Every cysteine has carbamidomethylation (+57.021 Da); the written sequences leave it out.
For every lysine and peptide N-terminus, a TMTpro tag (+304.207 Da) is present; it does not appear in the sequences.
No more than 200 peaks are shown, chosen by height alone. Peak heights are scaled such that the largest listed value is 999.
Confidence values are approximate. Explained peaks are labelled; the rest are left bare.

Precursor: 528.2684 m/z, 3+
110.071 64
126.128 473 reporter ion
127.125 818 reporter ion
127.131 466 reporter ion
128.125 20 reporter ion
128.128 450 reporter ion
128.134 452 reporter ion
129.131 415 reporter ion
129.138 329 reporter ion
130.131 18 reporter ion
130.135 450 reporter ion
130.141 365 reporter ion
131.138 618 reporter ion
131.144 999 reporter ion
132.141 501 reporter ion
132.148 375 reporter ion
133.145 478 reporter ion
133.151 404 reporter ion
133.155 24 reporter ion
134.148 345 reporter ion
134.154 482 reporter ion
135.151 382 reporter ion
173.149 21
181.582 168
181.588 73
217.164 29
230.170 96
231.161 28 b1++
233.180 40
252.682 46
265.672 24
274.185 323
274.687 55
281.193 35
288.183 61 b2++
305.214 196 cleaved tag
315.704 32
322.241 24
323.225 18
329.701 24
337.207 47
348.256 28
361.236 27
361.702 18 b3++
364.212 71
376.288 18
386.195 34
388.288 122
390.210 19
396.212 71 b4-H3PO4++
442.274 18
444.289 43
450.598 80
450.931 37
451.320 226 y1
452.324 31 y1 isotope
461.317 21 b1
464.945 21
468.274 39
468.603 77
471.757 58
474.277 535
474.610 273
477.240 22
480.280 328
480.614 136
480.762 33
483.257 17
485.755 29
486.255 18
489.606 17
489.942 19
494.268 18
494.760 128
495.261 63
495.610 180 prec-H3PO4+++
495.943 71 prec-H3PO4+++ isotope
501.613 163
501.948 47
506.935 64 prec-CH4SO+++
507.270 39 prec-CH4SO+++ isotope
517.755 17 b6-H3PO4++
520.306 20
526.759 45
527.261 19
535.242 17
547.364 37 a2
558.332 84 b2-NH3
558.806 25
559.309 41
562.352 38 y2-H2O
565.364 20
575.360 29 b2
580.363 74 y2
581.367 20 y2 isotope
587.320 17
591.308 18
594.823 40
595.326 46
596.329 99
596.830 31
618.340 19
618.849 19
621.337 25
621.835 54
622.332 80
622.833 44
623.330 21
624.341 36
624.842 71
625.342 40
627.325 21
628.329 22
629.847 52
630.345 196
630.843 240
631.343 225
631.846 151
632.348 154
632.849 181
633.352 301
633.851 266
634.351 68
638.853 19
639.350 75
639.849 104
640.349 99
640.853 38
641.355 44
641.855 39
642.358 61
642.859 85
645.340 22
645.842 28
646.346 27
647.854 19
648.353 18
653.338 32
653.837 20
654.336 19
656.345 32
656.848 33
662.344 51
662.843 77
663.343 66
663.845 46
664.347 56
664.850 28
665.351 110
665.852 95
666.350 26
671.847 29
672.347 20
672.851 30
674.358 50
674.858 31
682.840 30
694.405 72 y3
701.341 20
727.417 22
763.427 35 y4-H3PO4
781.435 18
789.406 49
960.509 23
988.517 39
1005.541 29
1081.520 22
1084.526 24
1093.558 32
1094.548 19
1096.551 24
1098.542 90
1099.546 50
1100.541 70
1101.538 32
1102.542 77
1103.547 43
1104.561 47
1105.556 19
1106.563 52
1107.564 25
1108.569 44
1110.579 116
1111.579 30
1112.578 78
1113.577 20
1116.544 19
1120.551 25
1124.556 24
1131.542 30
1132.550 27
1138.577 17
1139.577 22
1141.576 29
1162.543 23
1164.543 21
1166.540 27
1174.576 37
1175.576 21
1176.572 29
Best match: RNM[+15.9949]S[+79.9663]NEK, probability 90%
Chemical formula: C49[13C]14H110N15[15N]4O23PS; Explained intensity: 52%; Bond coverage: 6 of 6; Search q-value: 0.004; Source protein: Uncharacterized protein (PF3D7_1223500, A0A144A125); Location: 658-664; Order not fixed by the main ion series: none

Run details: Biological source: Plasmodium falciparum 3D7. Sample conditions: strain: 3D7; material: schizonts; treatment: compound 2 for 2 h then washout for 15 min; extract: phosphopeptides (SMOAC TiO2 and Fe-NTA), high pH reversed-phase fraction; tmt mix: PKG-GFP control, pkg T695A and pkg T695E lines (rapamycin treated), 3 biological x 2 technical replicates; fraction: 4. Protein cleavage by trypsin. The spectra come from Orbitrap Eclipse, and fragmentation was by HCD.